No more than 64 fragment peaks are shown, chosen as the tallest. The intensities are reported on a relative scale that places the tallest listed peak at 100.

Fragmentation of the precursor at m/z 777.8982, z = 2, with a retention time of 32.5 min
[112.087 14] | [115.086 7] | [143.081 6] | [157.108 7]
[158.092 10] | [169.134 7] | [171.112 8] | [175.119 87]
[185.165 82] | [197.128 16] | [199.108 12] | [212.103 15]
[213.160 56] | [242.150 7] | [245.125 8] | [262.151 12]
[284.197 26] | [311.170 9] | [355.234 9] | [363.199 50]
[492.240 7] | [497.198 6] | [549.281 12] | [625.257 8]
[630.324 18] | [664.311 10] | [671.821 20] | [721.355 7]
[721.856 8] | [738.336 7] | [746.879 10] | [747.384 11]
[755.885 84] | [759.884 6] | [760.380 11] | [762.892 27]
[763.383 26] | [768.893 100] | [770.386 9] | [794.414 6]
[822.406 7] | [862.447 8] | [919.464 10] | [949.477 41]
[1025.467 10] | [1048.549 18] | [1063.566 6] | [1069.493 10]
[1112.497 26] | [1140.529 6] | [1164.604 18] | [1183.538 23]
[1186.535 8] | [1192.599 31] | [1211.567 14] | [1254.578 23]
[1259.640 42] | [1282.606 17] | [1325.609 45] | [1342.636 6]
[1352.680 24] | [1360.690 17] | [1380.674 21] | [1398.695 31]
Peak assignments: -
Call: none found
Precursor neutral mass: 1553.782 Da

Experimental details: Cleavage enzyme: trypsin. For these measurements the instrument was Q Exactive.